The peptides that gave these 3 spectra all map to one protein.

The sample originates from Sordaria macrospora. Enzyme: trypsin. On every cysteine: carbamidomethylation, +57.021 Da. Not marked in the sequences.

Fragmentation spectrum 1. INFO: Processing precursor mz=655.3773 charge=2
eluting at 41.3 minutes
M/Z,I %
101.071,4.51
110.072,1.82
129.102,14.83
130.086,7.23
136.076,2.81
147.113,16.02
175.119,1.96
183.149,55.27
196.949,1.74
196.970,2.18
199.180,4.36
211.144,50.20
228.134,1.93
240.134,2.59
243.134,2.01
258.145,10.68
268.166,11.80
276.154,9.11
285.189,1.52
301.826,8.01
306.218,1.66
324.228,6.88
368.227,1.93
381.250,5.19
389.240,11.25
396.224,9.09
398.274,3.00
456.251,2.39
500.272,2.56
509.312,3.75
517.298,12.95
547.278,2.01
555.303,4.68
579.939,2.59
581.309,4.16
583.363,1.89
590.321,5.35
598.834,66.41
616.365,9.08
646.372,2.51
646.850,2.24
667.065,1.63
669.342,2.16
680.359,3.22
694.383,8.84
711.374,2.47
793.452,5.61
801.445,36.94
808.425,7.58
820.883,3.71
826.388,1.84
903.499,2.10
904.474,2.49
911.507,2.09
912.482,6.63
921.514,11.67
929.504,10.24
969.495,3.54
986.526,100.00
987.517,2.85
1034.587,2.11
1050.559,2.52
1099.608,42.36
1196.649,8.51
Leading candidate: LPLGQGQVQLEK
ID confidence: 0.99
Close rivals: none in contention
Peak assignments:
y1 147.113
y2 276.154
y3 389.240
y4 517.298
y5 616.365
y7 801.445
y8 929.504
y9 986.526
y10 1099.608
y11^2+ 598.834
b2 211.144
b3 324.228
b4 381.250
b5 509.312
b7 694.383
b8 793.452
b9 921.514
y1-18 129.102
y1-17 130.086
y2-18 258.145
y4-17 500.272
y8-17 912.482
y8-18^2+ 456.251
y9-17 969.495
y11-17^2+ 590.321
b3-18 306.218
b9-18 903.499
a2 183.149
prec-18^2+ 646.372
int. QV 228.134
int. LE 243.134
int. PLG 268.166
int. PLGQ 396.224
Imm-Q 101.071

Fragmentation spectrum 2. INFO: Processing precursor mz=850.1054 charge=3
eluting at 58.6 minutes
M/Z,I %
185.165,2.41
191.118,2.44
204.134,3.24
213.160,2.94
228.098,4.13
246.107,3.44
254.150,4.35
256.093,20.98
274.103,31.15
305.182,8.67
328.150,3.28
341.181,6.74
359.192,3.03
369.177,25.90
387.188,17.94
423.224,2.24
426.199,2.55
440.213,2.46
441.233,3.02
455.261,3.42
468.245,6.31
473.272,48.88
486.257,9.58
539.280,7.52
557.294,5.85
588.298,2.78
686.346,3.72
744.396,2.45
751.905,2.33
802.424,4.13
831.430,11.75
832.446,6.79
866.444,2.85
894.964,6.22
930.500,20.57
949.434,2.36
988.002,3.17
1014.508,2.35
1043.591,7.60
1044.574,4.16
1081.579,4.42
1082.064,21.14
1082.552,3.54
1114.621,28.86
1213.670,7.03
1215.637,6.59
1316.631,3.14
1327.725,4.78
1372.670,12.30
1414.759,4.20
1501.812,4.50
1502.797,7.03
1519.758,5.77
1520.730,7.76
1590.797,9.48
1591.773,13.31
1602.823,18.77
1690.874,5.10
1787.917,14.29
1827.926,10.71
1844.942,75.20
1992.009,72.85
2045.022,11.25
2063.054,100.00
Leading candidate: DGTLVAFGGQTSSNVAIVSRDPATGK
ID confidence: 0.99
Close rivals: none in contention
Peak assignments:
y2 204.134
y3 305.182
y5 473.272
y6 588.298
y7 744.396
y8 831.430
y9 930.500
y10 1043.591
y11 1114.621
y12 1213.670
y13 1327.725
y14 1414.759
y15 1501.812
y16 1602.823
y18 1787.917
y19 1844.942
y20 1992.009
y21 2063.054
y22^2+ 1081.579
b3 274.103
b4 387.188
b5 486.257
b6 557.294
y4-17 359.192
y5-18 455.261
y19-17 1827.926
y20-17^2+ 988.002
y21-18 2045.022
b3-18 256.093
b4-18 369.177
b5-18 468.245
b6-18 539.280
b7-18 686.346
a3 246.107
int. LV-28 185.165
int. LV 213.160

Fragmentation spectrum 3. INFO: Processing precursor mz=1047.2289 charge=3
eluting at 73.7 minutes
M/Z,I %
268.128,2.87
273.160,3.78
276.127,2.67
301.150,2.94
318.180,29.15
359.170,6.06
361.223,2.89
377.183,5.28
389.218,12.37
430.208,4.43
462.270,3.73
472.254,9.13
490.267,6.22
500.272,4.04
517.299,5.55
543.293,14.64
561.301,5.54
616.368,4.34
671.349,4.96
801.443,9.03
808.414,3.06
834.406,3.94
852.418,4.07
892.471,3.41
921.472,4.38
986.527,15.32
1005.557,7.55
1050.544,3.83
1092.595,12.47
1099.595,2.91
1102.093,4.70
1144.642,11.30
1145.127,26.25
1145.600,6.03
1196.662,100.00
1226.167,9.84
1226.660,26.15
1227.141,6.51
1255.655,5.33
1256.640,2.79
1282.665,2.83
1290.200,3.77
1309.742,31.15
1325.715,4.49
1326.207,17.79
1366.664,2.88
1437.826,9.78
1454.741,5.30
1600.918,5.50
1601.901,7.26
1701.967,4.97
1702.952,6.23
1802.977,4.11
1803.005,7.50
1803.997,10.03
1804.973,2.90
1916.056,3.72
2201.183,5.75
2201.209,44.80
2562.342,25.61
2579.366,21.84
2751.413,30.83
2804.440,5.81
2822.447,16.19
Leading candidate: GFIATAQYSPSTITTYKLPLGQGQVQLEK
ID confidence: 0.99
Close rivals: none in contention
Peak assignments:
y4 517.299
y5 616.368
y7 801.443
y9 986.527
y10 1099.595
y11 1196.662
y12 1309.742
y13 1437.826
y14 1600.918
y15 1701.967
y16 1803.005
y17 1916.056
y20 2201.209
y21^2+ 1144.642
y22^2+ 1226.167
y23 2579.366
y23^2+ 1290.200
y24^2+ 1325.715
y26 2822.447
b3 318.180
b4 389.218
b5 490.267
b6 561.301
b8 852.418
b26 2751.413
y4-17 500.272
y20-17^2+ 1092.595
y23-17 2562.342
y26-18 2804.440
b5-18 472.254
b6-18 543.293
b7-18 671.349
b8-18 834.406
a4 361.223
a5 462.270
int. TAQ 301.150
y22^2+ iso1 1226.660
y16 iso1 1803.997

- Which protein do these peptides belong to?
  6-phosphogluconolactonase (SMACR_07732, A0A8S8ZMK4).

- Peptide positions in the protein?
  GFIATAQYSPSTITTYKLPLGQGQVQLEK (120-148), LPLGQGQVQLEK (137-148), DGTLVAFGGQTSSNVAIVSRDPATGK (336-361).

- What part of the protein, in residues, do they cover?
  covered=55; length=390 residues; coverage=14%